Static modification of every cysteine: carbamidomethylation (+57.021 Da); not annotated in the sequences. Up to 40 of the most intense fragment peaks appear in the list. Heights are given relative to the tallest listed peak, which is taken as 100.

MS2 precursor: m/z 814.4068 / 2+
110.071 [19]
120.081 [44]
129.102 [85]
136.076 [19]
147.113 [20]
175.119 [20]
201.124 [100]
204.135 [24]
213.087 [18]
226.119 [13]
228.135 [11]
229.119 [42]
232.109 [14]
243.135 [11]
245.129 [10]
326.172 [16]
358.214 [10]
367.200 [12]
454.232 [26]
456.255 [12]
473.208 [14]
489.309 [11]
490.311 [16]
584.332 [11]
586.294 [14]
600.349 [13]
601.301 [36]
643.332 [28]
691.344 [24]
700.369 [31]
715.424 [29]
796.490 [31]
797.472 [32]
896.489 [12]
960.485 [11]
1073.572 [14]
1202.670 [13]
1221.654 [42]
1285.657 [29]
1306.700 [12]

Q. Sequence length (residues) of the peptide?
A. Residue count: 14.

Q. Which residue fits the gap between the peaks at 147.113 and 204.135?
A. The gap is 57.022, which matches glycine (G), residue mass 57.021.

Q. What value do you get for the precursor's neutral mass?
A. The value is 1626.799 Da, the product of (m/z − 1.00728) and 2.

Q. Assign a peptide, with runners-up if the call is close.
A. DLNPDLM(ox)LVFSYGK, high, 99%

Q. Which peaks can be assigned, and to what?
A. a2 201.124, y1-H2O 129.102, immonium F 120.081, y11-CH4SO 1221.654, b2 229.119, y5 601.301, y6 700.369, y11 1285.657, y11²⁺ 643.332, y4 454.232, y2 204.135, y12-H2O²⁺ 691.344, y1 147.113, immonium Y 136.076, internal PD 213.087, internal PDL 326.172, y10-NH3²⁺ 586.294, internal PDLM(ox) 473.208, y9 1073.572, y3 367.200, y8-CH4SO 896.489, internal LN 228.135, y8 960.485

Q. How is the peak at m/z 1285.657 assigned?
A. For m/z 1285.657, the assignment is y11: the last 11 residues (PDLMLVFSYGK), charge 1+.

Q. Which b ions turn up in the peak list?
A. b2.